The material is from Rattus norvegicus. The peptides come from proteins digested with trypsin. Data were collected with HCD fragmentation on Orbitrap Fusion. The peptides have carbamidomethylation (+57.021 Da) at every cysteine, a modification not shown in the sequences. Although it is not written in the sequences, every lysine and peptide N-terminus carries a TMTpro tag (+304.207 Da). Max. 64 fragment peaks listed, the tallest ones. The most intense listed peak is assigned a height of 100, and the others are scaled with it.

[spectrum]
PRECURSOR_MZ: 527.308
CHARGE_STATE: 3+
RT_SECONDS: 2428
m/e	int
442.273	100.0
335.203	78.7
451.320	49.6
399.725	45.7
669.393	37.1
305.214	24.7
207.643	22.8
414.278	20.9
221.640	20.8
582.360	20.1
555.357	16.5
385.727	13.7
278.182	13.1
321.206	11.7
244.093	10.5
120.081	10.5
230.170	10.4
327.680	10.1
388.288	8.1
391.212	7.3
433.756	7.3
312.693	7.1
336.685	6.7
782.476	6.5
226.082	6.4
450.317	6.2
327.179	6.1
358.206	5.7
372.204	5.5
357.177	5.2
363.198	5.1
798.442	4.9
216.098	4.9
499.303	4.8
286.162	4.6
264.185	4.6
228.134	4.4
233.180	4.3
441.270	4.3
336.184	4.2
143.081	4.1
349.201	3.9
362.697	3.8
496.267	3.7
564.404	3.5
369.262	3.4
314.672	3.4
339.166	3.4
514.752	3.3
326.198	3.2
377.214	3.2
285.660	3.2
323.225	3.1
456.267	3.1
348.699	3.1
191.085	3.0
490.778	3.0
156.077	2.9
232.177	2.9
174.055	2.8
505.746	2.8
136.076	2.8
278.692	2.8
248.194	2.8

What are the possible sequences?
HINELSMK
Conf.: near certain

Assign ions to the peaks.
- y1, 451.320
- y2, 582.360
- y4, 782.476
- b1, 442.273
- b1(2+), 221.640
- b2, 555.357
- b2(2+), 278.182
- b3(2+), 335.203
- b4, 798.442
- b4(2+), 399.725
- b5(2+), 456.267
- b3-H2O(2+), 326.198
- b4-NH3(2+), 391.212
- b6-H2O(2+), 490.778
- a1, 414.278
- internal NE-CO, 216.098
- internal NE-H2O, 226.082
- internal IN, 228.134
- internal NE, 244.093
- internal INE-H2O, 339.166
- internal INE, 357.177
- tag ion, 305.214

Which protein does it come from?
TBC1 domain family, member 15 (Tbc1d15, F7EZ89), residues 590 to 597.